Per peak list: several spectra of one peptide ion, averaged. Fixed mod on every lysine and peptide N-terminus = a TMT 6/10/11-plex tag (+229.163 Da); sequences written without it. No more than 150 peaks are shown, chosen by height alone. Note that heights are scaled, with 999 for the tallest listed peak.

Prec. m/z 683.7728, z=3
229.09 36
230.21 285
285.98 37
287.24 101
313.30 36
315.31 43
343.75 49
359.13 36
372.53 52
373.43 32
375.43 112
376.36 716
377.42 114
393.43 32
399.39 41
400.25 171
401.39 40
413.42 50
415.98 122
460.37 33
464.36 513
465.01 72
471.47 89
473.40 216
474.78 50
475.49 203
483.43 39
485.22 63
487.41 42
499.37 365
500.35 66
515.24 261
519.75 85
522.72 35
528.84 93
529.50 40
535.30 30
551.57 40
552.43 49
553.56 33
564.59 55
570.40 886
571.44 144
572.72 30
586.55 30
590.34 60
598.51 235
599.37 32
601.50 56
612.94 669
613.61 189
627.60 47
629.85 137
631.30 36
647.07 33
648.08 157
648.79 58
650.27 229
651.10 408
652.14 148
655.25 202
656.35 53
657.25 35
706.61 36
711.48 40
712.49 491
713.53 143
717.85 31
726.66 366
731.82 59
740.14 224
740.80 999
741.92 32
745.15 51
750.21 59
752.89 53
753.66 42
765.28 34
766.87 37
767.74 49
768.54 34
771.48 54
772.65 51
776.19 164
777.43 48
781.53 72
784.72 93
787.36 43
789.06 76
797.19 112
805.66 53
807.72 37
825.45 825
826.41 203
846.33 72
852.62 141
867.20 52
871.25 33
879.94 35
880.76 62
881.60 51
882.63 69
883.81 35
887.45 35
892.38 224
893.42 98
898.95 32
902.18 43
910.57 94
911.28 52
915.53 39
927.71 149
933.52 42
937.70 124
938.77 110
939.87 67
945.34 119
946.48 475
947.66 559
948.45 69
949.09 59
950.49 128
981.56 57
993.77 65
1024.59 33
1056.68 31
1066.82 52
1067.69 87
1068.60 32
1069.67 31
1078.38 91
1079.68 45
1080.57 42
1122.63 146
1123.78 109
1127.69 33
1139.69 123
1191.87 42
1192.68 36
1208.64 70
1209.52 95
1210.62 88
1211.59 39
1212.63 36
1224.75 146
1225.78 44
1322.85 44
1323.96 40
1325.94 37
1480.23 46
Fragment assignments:
ion	m/z
y1	376.36
y2	473.40
y3	570.40
y4	927.71
y4++	464.36
y5	1056.68
y5++	528.84
y6	1127.69
y7	1224.75
y7++	612.94
y9++	726.66
y10++	776.19
b1	287.24
b2	400.25
b3	499.37
b4	598.51
b5	712.49
b9	1122.63
b10++	740.80
b11++	789.06
y3-H2O	552.43
y4-NH3	910.57
a3	471.47
y11++ or b6	825.45
y1 isotope	377.42
b2 isotope	401.39
b3 isotope	500.35
y3 isotope	571.44
b4 isotope	599.37
b5 isotope	713.53
b9 isotope	1123.78
y7 isotope	1225.78
Best hit: GLVVNLPAEKPPK (very strong, 99%)
Mods: only the fixed ones; Matched intensity: 47%; Stretches of unproven order: none

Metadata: Sample origin: Zea mays. Which fragmentation method? CID. Expect fragment mass errors of up to 0.5 m/z.